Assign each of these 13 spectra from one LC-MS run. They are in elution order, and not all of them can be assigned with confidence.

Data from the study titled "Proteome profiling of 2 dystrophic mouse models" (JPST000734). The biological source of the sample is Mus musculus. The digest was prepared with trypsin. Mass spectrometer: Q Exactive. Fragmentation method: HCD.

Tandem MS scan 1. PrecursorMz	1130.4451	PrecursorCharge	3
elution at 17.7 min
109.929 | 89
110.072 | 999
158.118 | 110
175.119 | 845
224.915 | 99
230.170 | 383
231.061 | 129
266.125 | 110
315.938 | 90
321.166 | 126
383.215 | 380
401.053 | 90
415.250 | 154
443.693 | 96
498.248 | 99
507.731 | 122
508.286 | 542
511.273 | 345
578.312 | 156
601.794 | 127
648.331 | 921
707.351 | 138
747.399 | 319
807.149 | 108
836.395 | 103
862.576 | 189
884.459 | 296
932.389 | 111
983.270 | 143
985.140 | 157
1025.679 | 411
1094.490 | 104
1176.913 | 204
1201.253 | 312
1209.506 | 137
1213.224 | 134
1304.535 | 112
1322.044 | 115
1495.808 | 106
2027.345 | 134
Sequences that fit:
* [+229.1629]-QGYEEEEDDDDDDGDDDSTEHVHQAHR selected as M+2 (good, 90%)
Chemical formula: C131[13C]4H192N39[15N]O63
Monoisotopic mass: 3386.3154 Da
Precursor neutral mass: 3388.313 Da (M+2 peak)
Peak assignments:
109.929 | 89 [unknown]
110.072 | 999 [imm(H)]
158.118 | 110 [unknown]
175.119 | 845 [y1]
224.915 | 99 [unknown]
230.170 | 383 [intact tag]
231.061 | 129 [int DD]
266.125 | 110 [int HQ]
315.938 | 90 [unknown]
321.166 | 126 [unknown]
383.215 | 380 [y3]
401.053 | 90 [unknown]
415.250 | 154 [b2]
443.693 | 96 [unknown]
498.248 | 99 [y8-H2O²⁺]
507.731 | 122 [unknown]
508.286 | 542 [unknown]
511.273 | 345 [y4]
578.312 | 156 [b3]
601.794 | 127 [unknown]
648.331 | 921 [y5]
707.351 | 138 [b4]
747.399 | 319 [y6]
807.149 | 108 [unknown]
836.395 | 103 [b5]
862.576 | 189 [unknown]
884.459 | 296 [y7]
932.389 | 111 [unknown]
983.270 | 143 [unknown]
985.140 | 157 [unknown]
1025.679 | 411 [unknown]
1094.490 | 104 [b7]
1176.913 | 204 [unknown]
1201.253 | 312 [unknown]
1209.506 | 137 [b8]
1213.224 | 134 [unknown]
1304.535 | 112 [unknown]
1322.044 | 115 [unknown]
1495.808 | 106 [unknown]
2027.345 | 134 [unknown]

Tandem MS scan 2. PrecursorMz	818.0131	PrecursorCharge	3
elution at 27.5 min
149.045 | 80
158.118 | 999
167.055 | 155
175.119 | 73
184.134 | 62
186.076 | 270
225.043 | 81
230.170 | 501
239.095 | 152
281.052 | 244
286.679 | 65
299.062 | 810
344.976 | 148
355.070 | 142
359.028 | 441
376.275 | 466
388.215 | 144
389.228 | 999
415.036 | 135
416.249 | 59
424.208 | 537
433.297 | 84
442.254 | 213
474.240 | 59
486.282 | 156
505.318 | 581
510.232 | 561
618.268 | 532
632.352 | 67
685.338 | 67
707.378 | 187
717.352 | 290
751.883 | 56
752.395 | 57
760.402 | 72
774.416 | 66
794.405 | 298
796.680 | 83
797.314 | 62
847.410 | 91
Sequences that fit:
* [+229.1629]-WRC[+57.0215]DGDTDC[+57.0215]M[+15.9949]DSSDEK[+229.1629] selected as M+1 (firm, 99%)
Chemical formula: C91[13C]8H153N25[15N]2O39S3
Monoisotopic mass: 2450.0190 Da
Precursor neutral mass: 2451.017 Da (M+1 peak)
Peak assignments:
149.045 | 80 [unknown]
158.118 | 999 [unknown]
167.055 | 155 [unknown]
175.119 | 73 [unknown]
184.134 | 62 [unknown]
186.076 | 270 [unknown]
225.043 | 81 [unknown]
230.170 | 501 [intact tag]
239.095 | 152 [unknown]
281.052 | 244 [unknown]
286.679 | 65 [b2²⁺]
299.062 | 810 [unknown]
344.976 | 148 [unknown]
355.070 | 142 [unknown]
359.028 | 441 [unknown]
376.275 | 466 [y1]
388.215 | 144 [unknown]
389.228 | 999 [unknown]
415.036 | 135 [unknown]
416.249 | 59 [b1]
424.208 | 537 [b4²⁺]
433.297 | 84 [unknown]
442.254 | 213 [unknown]
474.240 | 59 [unknown]
486.282 | 156 [unknown]
505.318 | 581 [y2]
510.232 | 561 [b6²⁺]
618.268 | 532 [b8²⁺]
632.352 | 67 [unknown]
685.338 | 67 [unknown]
707.378 | 187 [y4]
717.352 | 290 [unknown]
751.883 | 56 [unknown]
752.395 | 57 [unknown]
760.402 | 72 [unknown]
774.416 | 66 [unknown]
794.405 | 298 [y5]
796.680 | 83 [unknown]
797.314 | 62 [unknown]
847.410 | 91 [b4]

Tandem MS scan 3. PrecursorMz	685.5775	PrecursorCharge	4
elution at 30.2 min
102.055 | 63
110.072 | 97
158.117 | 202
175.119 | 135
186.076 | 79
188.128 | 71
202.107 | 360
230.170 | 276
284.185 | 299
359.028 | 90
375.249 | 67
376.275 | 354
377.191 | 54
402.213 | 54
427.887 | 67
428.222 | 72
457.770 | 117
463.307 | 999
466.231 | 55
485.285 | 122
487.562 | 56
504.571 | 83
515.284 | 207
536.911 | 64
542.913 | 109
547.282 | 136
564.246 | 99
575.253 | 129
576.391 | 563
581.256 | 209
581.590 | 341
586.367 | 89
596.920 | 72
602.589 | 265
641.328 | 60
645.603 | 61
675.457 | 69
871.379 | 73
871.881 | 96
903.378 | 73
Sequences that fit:
* [+229.1629]-K[+229.1629]M[+15.9949]EDDHDDDDDEEVISK[+229.1629] selected as M+1 (firm, 99%)
Chemical formula: C104[13C]12H183N24[15N]3O46S
Monoisotopic mass: 2737.2845 Da
Precursor neutral mass: 2738.281 Da (M+1 peak)
Peak assignments:
102.055 | 63 [imm(E)]
110.072 | 97 [imm(H)]
158.117 | 202 [unknown]
175.119 | 135 [unknown]
186.076 | 79 [unknown]
188.128 | 71 [unknown]
202.107 | 360 [unknown]
230.170 | 276 [intact tag]
284.185 | 299 [unknown]
359.028 | 90 [unknown]
375.249 | 67 [unknown]
376.275 | 354 [y1]
377.191 | 54 [unknown]
402.213 | 54 [unknown]
427.887 | 67 [unknown]
428.222 | 72 [unknown]
457.770 | 117 [unknown]
463.307 | 999 [y2]
466.231 | 55 [unknown]
485.285 | 122 [unknown]
487.562 | 56 [b8³⁺]
504.571 | 83 [unknown]
515.284 | 207 [unknown]
536.911 | 64 [unknown]
542.913 | 109 [unknown]
547.282 | 136 [b5²⁺]
564.246 | 99 [b10³⁺]
575.253 | 129 [unknown]
576.391 | 563 [y3]
581.256 | 209 [unknown]
581.590 | 341 [unknown]
586.367 | 89 [unknown]
596.920 | 72 [unknown]
602.589 | 265 [b11³⁺]
641.328 | 60 [unknown]
645.603 | 61 [b12³⁺]
675.457 | 69 [y4]
871.379 | 73 [unknown]
871.881 | 96 [y13-H2O²⁺]
903.378 | 73 [b11²⁺]

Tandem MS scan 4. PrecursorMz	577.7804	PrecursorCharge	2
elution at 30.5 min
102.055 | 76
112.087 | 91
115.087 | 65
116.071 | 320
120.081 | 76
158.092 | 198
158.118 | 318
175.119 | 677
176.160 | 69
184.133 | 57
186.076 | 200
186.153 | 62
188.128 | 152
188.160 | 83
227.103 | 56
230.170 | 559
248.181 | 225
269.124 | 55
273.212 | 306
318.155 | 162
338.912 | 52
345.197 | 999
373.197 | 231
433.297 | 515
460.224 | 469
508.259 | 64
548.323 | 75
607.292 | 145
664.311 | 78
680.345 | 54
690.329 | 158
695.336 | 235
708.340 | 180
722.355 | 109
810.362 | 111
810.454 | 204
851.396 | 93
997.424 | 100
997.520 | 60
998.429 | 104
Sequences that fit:
* [+229.1629]-DDFTE[+14.0157]ER (good, 85%)
* [+229.1629]-DDFTEE[+14.0157]R (speculative, 5%)
Chemical formula: C46[13C]4H76N11[15N]O19
Monoisotopic mass: 1153.5454 Da
Precursor mass error: +0.7 ppm
Precursor neutral mass: 1153.546 Da
Peak assignments, assuming the first:
102.055 | 76 [imm(E)]
112.087 | 91 [imm(R-NH3)]
115.087 | 65 [unknown]
116.071 | 320 [unknown]
120.081 | 76 [imm(F)]
158.092 | 198 [y1-NH3]
158.118 | 318 [unknown]
175.119 | 677 [y1]
176.160 | 69 [unknown]
184.133 | 57 [unknown]
186.076 | 200 [unknown]
186.153 | 62 [unknown]
188.128 | 152 [unknown]
188.160 | 83 [unknown]
227.103 | 56 [unknown]
230.170 | 559 [intact tag]
248.181 | 225 [unknown]
269.124 | 55 [unknown]
273.212 | 306 [unknown]
318.155 | 162 [unknown]
338.912 | 52 [unknown]
345.197 | 999 [b1]
373.197 | 231 [unknown]
433.297 | 515 [unknown]
460.224 | 469 [b2]
508.259 | 64 [unknown]
548.323 | 75 [unknown]
607.292 | 145 [b3]
664.311 | 78 [unknown]
680.345 | 54 [a4]
690.329 | 158 [b4-H2O]
695.336 | 235 [y5]
708.340 | 180 [b4]
722.355 | 109 [unknown]
810.362 | 111 [y6]
810.454 | 204 [unknown]
851.396 | 93 [b5]
997.424 | 100 [unknown]
997.520 | 60 [unknown]
998.429 | 104 [unknown]

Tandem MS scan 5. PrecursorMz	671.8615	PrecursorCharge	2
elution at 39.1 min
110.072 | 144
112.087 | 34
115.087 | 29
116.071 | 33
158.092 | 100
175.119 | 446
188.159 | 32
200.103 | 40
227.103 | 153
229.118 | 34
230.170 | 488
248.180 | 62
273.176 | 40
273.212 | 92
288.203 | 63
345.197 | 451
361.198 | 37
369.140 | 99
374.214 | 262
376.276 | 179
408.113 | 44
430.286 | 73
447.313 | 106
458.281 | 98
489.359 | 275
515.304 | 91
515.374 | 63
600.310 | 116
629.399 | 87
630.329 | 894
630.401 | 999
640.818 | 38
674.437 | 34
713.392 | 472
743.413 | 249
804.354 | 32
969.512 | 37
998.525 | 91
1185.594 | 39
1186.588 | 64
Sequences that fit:
* [+229.1629]-DLGN[+0.9840]LPEAQR (firm, 99%)
Chemical formula: C54[13C]4H96N15[15N]O20
Monoisotopic mass: 1341.7091 Da
Precursor mass error: -0.5 ppm
Precursor neutral mass: 1341.708 Da
Peak assignments:
110.072 | 144 [unknown]
112.087 | 34 [imm(R-NH3)]
115.087 | 29 [unknown]
116.071 | 33 [unknown]
158.092 | 100 [y1-NH3]
175.119 | 446 [y1]
188.159 | 32 [unknown]
200.103 | 40 [int AQ]
227.103 | 153 [int PE]
229.118 | 34 [int N[+0.9840]L]
230.170 | 488 [intact tag]
248.180 | 62 [unknown]
273.176 | 40 [unknown]
273.212 | 92 [unknown]
288.203 | 63 [unknown]
345.197 | 451 [b1]
361.198 | 37 [unknown]
369.140 | 99 [unknown]
374.214 | 262 [y3]
376.276 | 179 [unknown]
408.113 | 44 [unknown]
430.286 | 73 [a2]
447.313 | 106 [unknown]
458.281 | 98 [b2]
489.359 | 275 [unknown]
515.304 | 91 [b3]
515.374 | 63 [unknown]
600.310 | 116 [y5]
629.399 | 87 [unknown]
630.329 | 894 [b4]
630.401 | 999 [unknown]
640.818 | 38 [unknown]
674.437 | 34 [unknown]
713.392 | 472 [y6]
743.413 | 249 [b5]
804.354 | 32 [unknown]
969.512 | 37 [b7]
998.525 | 91 [y9]
1185.594 | 39 [unknown]
1186.588 | 64 [unknown]

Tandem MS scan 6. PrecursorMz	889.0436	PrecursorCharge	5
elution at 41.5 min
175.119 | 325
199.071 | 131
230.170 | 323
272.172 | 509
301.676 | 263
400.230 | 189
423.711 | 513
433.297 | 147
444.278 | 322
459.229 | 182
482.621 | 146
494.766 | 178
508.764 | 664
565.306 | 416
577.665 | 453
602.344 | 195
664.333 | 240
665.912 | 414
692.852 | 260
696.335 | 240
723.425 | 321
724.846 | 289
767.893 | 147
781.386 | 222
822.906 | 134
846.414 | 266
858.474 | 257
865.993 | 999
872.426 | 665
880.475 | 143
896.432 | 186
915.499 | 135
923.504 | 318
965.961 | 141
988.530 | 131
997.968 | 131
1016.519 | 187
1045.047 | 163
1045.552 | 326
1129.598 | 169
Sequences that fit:
* [+229.1629]-RTDEDAVLM[+15.9949]DGLTESDTASVNEN[+0.9840]GLDDSEK[+229.1629]K[+229.1629]PQR selected as M+1 (good, 90%)
Chemical formula: C174[13C]12H306N47[15N]3O72S
Monoisotopic mass: 4439.1854 Da
Precursor neutral mass: 4440.182 Da (M+1 peak)
Peak assignments:
175.119 | 325 [y1]
199.071 | 131 [unknown]
230.170 | 323 [intact tag]
272.172 | 509 [unknown]
301.676 | 263 [b3²⁺]
400.230 | 189 [y3]
423.711 | 513 [b5²⁺]
433.297 | 147 [unknown]
444.278 | 322 [y7³⁺]
459.229 | 182 [b6²⁺]
482.621 | 146 [y8³⁺]
494.766 | 178 [unknown]
508.764 | 664 [b7²⁺]
565.306 | 416 [b8²⁺]
577.665 | 453 [y11³⁺]
602.344 | 195 [b3]
664.333 | 240 [unknown]
665.912 | 414 [y7²⁺]
692.852 | 260 [unknown]
696.335 | 240 [b10²⁺]
723.425 | 321 [y8²⁺]
724.846 | 289 [b11²⁺]
767.893 | 147 [unknown]
781.386 | 222 [b12²⁺]
822.906 | 134 [b13-H2O²⁺]
846.414 | 266 [b5]
858.474 | 257 [unknown]
865.993 | 999 [y11²⁺]
872.426 | 665 [unknown]
880.475 | 143 [unknown]
896.432 | 186 [b14²⁺]
915.499 | 135 [unknown]
923.504 | 318 [y12²⁺]
965.961 | 141 [unknown]
988.530 | 131 [a7]
997.968 | 131 [unknown]
1016.519 | 187 [b7]
1045.047 | 163 [y14²⁺]
1045.552 | 326 [y14²⁺+i]
1129.598 | 169 [b8]

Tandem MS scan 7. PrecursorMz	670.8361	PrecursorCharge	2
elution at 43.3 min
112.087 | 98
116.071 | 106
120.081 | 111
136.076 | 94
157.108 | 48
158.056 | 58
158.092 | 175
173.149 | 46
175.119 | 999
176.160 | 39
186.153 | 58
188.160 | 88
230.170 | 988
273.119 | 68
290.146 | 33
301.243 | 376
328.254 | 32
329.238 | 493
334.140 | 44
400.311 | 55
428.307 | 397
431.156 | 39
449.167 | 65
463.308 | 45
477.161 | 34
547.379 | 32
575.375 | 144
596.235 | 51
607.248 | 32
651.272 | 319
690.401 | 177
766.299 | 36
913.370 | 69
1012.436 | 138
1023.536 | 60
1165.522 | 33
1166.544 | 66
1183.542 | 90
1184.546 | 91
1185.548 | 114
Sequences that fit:
* [+229.1629]-VVFDD[-18.0106]TYDR (fair, 80%)
* [+229.1629]-VVFDDT[-18.0106]YDR (speculative, 5%)
* other (speculative, 15%)
Precursor neutral mass: 1339.658 Da
Peak assignments, assuming the first:
112.087 | 98 [imm(R-NH3)]
116.071 | 106 [unknown]
120.081 | 111 [imm(F)]
136.076 | 94 [imm(Y)]
157.108 | 48 [y1-H2O]
158.056 | 58 [unknown]
158.092 | 175 [y1-NH3]
173.149 | 46 [unknown]
175.119 | 999 [y1]
176.160 | 39 [unknown]
186.153 | 58 [unknown]
188.160 | 88 [unknown]
230.170 | 988 [intact tag]
273.119 | 68 [y2-NH3]
290.146 | 33 [y2]
301.243 | 376 [a1]
328.254 | 32 [unknown]
329.238 | 493 [b1]
334.140 | 44 [unknown]
400.311 | 55 [a2]
428.307 | 397 [b2]
431.156 | 39 [unknown]
449.167 | 65 [unknown]
463.308 | 45 [unknown]
477.161 | 34 [int DD[-18.0106]TY]
547.379 | 32 [a3]
575.375 | 144 [b3]
596.235 | 51 [unknown]
607.248 | 32 [unknown]
651.272 | 319 [y5]
690.401 | 177 [b4]
766.299 | 36 [y6]
913.370 | 69 [y7]
1012.436 | 138 [y8]
1023.536 | 60 [unknown]
1165.522 | 33 [unknown]
1166.544 | 66 [unknown]
1183.542 | 90 [unknown]
1184.546 | 91 [unknown]
1185.548 | 114 [unknown]

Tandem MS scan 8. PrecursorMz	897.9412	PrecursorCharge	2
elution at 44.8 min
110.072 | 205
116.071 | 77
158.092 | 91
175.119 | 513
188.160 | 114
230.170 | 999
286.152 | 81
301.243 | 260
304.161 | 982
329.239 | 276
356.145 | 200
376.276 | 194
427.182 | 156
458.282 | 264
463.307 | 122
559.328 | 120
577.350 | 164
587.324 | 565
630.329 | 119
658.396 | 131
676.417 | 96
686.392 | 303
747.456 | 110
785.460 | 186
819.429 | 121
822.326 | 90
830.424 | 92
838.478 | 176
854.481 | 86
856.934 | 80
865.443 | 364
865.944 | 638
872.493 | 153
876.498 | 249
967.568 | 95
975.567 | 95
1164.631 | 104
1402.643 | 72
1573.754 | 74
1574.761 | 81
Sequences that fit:
* [+229.1629]-VEEVVSLM[+15.9949]NEDER selected as M+1 (good, 95%)
Chemical formula: C71[13C]4H125N18[15N]O29S
Monoisotopic mass: 1792.8716 Da
Precursor neutral mass: 1793.868 Da (M+1 peak)
Peak assignments:
110.072 | 205 [unknown]
116.071 | 77 [unknown]
158.092 | 91 [y1-NH3]
175.119 | 513 [y1]
188.160 | 114 [unknown]
230.170 | 999 [intact tag]
286.152 | 81 [y2-H2O]
301.243 | 260 [a1]
304.161 | 982 [y2]
329.239 | 276 [b1]
356.145 | 200 [unknown]
376.276 | 194 [unknown]
427.182 | 156 [unknown]
458.282 | 264 [b2]
463.307 | 122 [unknown]
559.328 | 120 [a3]
577.350 | 164 [unknown]
587.324 | 565 [b3]
630.329 | 119 [unknown]
658.396 | 131 [a4]
676.417 | 96 [unknown]
686.392 | 303 [b4]
747.456 | 110 [unknown]
785.460 | 186 [b5]
819.429 | 121 [unknown]
822.326 | 90 [unknown]
830.424 | 92 [unknown]
838.478 | 176 [unknown]
854.481 | 86 [b6-H2O]
856.934 | 80 [unknown]
865.443 | 364 [precursor-CH4SO²⁺]
865.944 | 638 [precursor-CH4SO²⁺+i]
872.493 | 153 [b6]
876.498 | 249 [unknown]
967.568 | 95 [b7-H2O]
975.567 | 95 [unknown]
1164.631 | 104 [unknown]
1402.643 | 72 [unknown]
1573.754 | 74 [unknown]
1574.761 | 81 [unknown]

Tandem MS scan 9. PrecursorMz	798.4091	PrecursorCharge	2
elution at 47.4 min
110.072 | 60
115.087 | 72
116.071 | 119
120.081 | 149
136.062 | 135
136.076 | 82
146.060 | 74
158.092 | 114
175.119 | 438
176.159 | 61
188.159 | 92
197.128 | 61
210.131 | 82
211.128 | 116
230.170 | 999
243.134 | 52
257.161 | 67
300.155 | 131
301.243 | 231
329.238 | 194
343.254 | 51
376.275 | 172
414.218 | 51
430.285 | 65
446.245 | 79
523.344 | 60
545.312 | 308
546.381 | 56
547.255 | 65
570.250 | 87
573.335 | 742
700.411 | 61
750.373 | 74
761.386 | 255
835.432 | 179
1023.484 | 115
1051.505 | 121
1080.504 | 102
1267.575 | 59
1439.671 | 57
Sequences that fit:
* [+229.1629]-VTDTDFDGVE[+14.0157]VR (good, 85%)
* other (speculative, 15%)
Chemical formula: C66[13C]4H111N16[15N]O25
Monoisotopic mass: 1594.8042 Da
Precursor mass error: -0.3 ppm
Precursor neutral mass: 1594.804 Da
Peak assignments:
110.072 | 60 [unknown]
115.087 | 72 [unknown]
116.071 | 119 [unknown]
120.081 | 149 [imm(F)]
136.062 | 135 [unknown]
136.076 | 82 [unknown]
146.060 | 74 [unknown]
158.092 | 114 [y1-NH3]
175.119 | 438 [y1]
176.159 | 61 [unknown]
188.159 | 92 [unknown]
197.128 | 61 [unknown]
210.131 | 82 [unknown]
211.128 | 116 [unknown]
230.170 | 999 [intact tag]
243.134 | 52 [int VE[+14.0157]]
257.161 | 67 [y2-NH3]
300.155 | 131 [int GVE[+14.0157]]
301.243 | 231 [a1]
329.238 | 194 [b1]
343.254 | 51 [unknown]
376.275 | 172 [unknown]
414.218 | 51 [unknown]
430.285 | 65 [b2]
446.245 | 79 [unknown]
523.344 | 60 [unknown]
545.312 | 308 [b3]
546.381 | 56 [unknown]
547.255 | 65 [unknown]
570.250 | 87 [unknown]
573.335 | 742 [y5]
700.411 | 61 [unknown]
750.373 | 74 [unknown]
761.386 | 255 [b5]
835.432 | 179 [y7]
1023.484 | 115 [b7]
1051.505 | 121 [y9]
1080.504 | 102 [b8]
1267.575 | 59 [y11]
1439.671 | 57 [unknown]

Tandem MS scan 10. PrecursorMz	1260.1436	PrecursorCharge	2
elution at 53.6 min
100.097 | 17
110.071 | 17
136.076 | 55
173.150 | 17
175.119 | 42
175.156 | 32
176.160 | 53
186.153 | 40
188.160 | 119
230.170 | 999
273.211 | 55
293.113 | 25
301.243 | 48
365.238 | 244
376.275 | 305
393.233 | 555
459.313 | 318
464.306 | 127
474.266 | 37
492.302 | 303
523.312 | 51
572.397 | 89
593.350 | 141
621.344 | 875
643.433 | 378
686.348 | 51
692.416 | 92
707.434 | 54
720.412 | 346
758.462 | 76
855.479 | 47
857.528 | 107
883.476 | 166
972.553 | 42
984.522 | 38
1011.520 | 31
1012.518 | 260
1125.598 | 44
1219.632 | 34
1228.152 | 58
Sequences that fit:
* [+229.1629]-YVEVYEINNEDVDALM[+15.9949]K[+229.1629] selected as M+1 (firm, 98%)
Chemical formula: C106[13C]8H178N22[15N]2O37S
Monoisotopic mass: 2517.2715 Da
Precursor neutral mass: 2518.273 Da (M+1 peak)
Peak assignments:
100.097 | 17 [unknown]
110.071 | 17 [unknown]
136.076 | 55 [imm(Y)]
173.150 | 17 [unknown]
175.119 | 42 [unknown]
175.156 | 32 [unknown]
176.160 | 53 [unknown]
186.153 | 40 [unknown]
188.160 | 119 [unknown]
230.170 | 999 [intact tag]
273.211 | 55 [unknown]
293.113 | 25 [int YE]
301.243 | 48 [unknown]
365.238 | 244 [a1]
376.275 | 305 [y1]
393.233 | 555 [b1]
459.313 | 318 [y2-CH4SO]
464.306 | 127 [a2]
474.266 | 37 [unknown]
492.302 | 303 [b2]
523.312 | 51 [y2]
572.397 | 89 [y3-CH4SO]
593.350 | 141 [a3]
621.344 | 875 [b3]
643.433 | 378 [y4-CH4SO]
686.348 | 51 [unknown]
692.416 | 92 [a4]
707.434 | 54 [y4]
720.412 | 346 [b4]
758.462 | 76 [y5-CH4SO]
855.479 | 47 [a5]
857.528 | 107 [y6-CH4SO]
883.476 | 166 [b5]
972.553 | 42 [y7-CH4SO]
984.522 | 38 [a6]
1011.520 | 31 [unknown]
1012.518 | 260 [b6]
1125.598 | 44 [b7]
1219.632 | 34 [unknown]
1228.152 | 58 [unknown]

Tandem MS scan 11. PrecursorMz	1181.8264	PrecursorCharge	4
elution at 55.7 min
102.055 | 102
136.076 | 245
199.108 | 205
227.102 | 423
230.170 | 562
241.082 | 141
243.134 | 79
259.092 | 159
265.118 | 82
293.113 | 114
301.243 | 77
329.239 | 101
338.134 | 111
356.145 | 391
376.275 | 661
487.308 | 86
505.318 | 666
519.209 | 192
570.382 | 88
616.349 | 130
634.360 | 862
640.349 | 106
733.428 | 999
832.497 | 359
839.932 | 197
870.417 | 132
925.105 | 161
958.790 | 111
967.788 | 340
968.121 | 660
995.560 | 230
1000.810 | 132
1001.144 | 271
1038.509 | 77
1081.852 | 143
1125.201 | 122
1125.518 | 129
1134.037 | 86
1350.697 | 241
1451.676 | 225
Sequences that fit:
* [+229.1629]-VSVSVYREEERDEEEAEITEYEVLEEPEEYVVEEK[+229.1629] selected as M+3 (good, 90%)
Chemical formula: C200[13C]8H320N44[15N]2O78
Monoisotopic mass: 4720.2697 Da
Precursor neutral mass: 4723.276 Da (M+3 peak)
Peak assignments:
102.055 | 102 [imm(E)]
136.076 | 245 [imm(Y)]
199.108 | 205 [int EP-CO]
227.102 | 423 [int EP]
230.170 | 562 [intact tag]
241.082 | 141 [int EE-H2O]
243.134 | 79 [int EI]
259.092 | 159 [int EE]
265.118 | 82 [int EY-CO]
293.113 | 114 [int EY]
301.243 | 77 [a1]
329.239 | 101 [b1]
338.134 | 111 [int EEP-H2O]
356.145 | 391 [int EEP]
376.275 | 661 [y1]
487.308 | 86 [y2-H2O]
505.318 | 666 [y2]
519.209 | 192 [int PEEY]
570.382 | 88 [unknown]
616.349 | 130 [y3-H2O]
634.360 | 862 [y3]
640.349 | 106 [unknown]
733.428 | 999 [y4]
832.497 | 359 [y5]
839.932 | 197 [b12²⁺]
870.417 | 132 [b20³⁺]
925.105 | 161 [unknown]
958.790 | 111 [unknown]
967.788 | 340 [b22³⁺]
968.121 | 660 [b22³⁺+i]
995.560 | 230 [y6]
1000.810 | 132 [b23³⁺]
1001.144 | 271 [b23³⁺+i]
1038.509 | 77 [b24³⁺]
1081.852 | 143 [unknown]
1125.201 | 122 [unknown]
1125.518 | 129 [unknown]
1134.037 | 86 [unknown]
1350.697 | 241 [y9]
1451.676 | 225 [unknown]

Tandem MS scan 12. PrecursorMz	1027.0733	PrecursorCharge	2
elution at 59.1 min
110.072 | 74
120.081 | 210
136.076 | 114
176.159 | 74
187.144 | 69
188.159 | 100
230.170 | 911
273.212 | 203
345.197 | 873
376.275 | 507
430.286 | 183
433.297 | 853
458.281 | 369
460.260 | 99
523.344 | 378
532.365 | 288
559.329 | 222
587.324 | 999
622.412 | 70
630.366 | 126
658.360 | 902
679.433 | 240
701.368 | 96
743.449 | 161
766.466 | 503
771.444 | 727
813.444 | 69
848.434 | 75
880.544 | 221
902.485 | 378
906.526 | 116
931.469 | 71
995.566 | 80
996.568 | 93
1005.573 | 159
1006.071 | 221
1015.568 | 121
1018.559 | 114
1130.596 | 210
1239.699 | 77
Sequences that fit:
* [+229.1629]-DLEALMLDRSFVGK[+229.1629] selected as M+1 (good, 90%)
Chemical formula: C86[13C]8H156N20[15N]2O26S
Monoisotopic mass: 2051.1491 Da
Precursor neutral mass: 2052.132 Da (M+1 peak)
Peak assignments:
110.072 | 74 [unknown]
120.081 | 210 [imm(F)]
136.076 | 114 [unknown]
176.159 | 74 [unknown]
187.144 | 69 [unknown]
188.159 | 100 [unknown]
230.170 | 911 [intact tag]
273.212 | 203 [unknown]
345.197 | 873 [b1]
376.275 | 507 [y1]
430.286 | 183 [a2]
433.297 | 853 [y2]
458.281 | 369 [b2]
460.260 | 99 [unknown]
523.344 | 378 [unknown]
532.365 | 288 [y3]
559.329 | 222 [a3]
587.324 | 999 [b3]
622.412 | 70 [unknown]
630.366 | 126 [a4]
658.360 | 902 [b4]
679.433 | 240 [y4]
701.368 | 96 [unknown]
743.449 | 161 [a5]
766.466 | 503 [y5]
771.444 | 727 [b5]
813.444 | 69 [unknown]
848.434 | 75 [unknown]
880.544 | 221 [unknown]
902.485 | 378 [b6]
906.526 | 116 [unknown]
931.469 | 71 [unknown]
995.566 | 80 [unknown]
996.568 | 93 [unknown]
1005.573 | 159 [unknown]
1006.071 | 221 [unknown]
1015.568 | 121 [b7]
1018.559 | 114 [unknown]
1130.596 | 210 [b8]
1239.699 | 77 [unknown]

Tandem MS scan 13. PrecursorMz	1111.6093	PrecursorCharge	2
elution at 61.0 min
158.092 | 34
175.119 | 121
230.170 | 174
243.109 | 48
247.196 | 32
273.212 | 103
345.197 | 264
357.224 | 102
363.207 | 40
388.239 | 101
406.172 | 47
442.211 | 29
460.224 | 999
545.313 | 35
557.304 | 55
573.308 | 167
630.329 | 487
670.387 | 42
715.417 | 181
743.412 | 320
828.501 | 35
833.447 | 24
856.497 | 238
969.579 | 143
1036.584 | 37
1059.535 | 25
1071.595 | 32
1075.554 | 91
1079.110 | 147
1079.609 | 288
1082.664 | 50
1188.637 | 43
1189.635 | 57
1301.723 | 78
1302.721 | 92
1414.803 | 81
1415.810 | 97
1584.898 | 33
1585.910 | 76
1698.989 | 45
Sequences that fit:
* [+229.1629]-DDIGIILINQYIAEM[+15.9949]VR selected as M+1 (firm, 99%)
Chemical formula: C96[13C]4H166N23[15N]O30S
Monoisotopic mass: 2220.2027 Da
Precursor neutral mass: 2221.204 Da (M+1 peak)
Peak assignments:
158.092 | 34 [y1-NH3]
175.119 | 121 [y1]
230.170 | 174 [intact tag]
243.109 | 48 [int NQ]
247.196 | 32 [unknown]
273.212 | 103 [unknown]
345.197 | 264 [b1]
357.224 | 102 [y3-CH4SO]
363.207 | 40 [unknown]
388.239 | 101 [unknown]
406.172 | 47 [int NQY]
442.211 | 29 [b2-H2O]
460.224 | 999 [b2]
545.313 | 35 [a3]
557.304 | 55 [y5-CH4SO]
573.308 | 167 [b3]
630.329 | 487 [b4]
670.387 | 42 [y6-CH4SO]
715.417 | 181 [a5]
743.412 | 320 [b5]
828.501 | 35 [a6]
833.447 | 24 [y7-CH4SO]
856.497 | 238 [b6]
969.579 | 143 [b7]
1036.584 | 37 [unknown]
1059.535 | 25 [unknown]
1071.595 | 32 [unknown]
1075.554 | 91 [y9-CH4SO]
1079.110 | 147 [precursor-CH4SO²⁺]
1079.609 | 288 [precursor-CH4SO²⁺+i]
1082.664 | 50 [b8]
1188.637 | 43 [y10-CH4SO]
1189.635 | 57 [y10-CH4SO+i]
1301.723 | 78 [y11-CH4SO]
1302.721 | 92 [y11-CH4SO+i]
1414.803 | 81 [y12-CH4SO]
1415.810 | 97 [y12-CH4SO+i]
1584.898 | 33 [unknown]
1585.910 | 76 [unknown]
1698.989 | 45 [unknown]